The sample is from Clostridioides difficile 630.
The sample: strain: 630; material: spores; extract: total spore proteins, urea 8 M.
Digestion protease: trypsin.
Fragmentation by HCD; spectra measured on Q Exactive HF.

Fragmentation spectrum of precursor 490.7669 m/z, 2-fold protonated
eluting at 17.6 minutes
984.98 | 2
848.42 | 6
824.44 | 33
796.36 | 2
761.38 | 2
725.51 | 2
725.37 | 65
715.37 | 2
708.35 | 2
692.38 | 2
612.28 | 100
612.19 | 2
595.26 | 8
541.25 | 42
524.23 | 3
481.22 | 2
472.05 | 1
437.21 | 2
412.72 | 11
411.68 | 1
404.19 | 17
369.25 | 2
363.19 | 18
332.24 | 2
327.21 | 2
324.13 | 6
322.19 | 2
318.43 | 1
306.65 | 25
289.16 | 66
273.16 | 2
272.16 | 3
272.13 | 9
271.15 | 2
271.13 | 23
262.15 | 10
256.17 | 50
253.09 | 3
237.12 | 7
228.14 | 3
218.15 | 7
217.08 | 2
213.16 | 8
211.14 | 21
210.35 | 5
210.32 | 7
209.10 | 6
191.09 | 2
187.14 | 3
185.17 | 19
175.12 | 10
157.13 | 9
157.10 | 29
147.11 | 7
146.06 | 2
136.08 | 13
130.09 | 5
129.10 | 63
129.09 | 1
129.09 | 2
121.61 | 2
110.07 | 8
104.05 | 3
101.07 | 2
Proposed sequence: GVVIAHDNR
Confidence: firm, 99%
Modified residues: none; Error: -0.7 ppm; Intensity explained: 81%; Cleavages seen: 7 of 8; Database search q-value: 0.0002; Taxon: Clostridioides difficile; Neutral mass: 979.519 Da
What each peak is:
immonium H 110.07
a2 129.10
b2 157.10
y1 175.12
internal VI-CO 185.17
internal AH 209.10
internal VI 213.16
internal HD 253.09
b3 256.17
y4++ 271.13
y2-H2O 271.15
y2-NH3 272.13
y2 289.16
y5++ 306.65
internal IAH 322.19
internal AHD 324.13
y6++ 363.19
b4 369.25
y3 404.19
y7++ 412.72
internal IAHD 437.21
y4 541.25
y5-NH3 595.26
y5 612.28
y6-NH3 708.35
y6 725.37
y7 824.44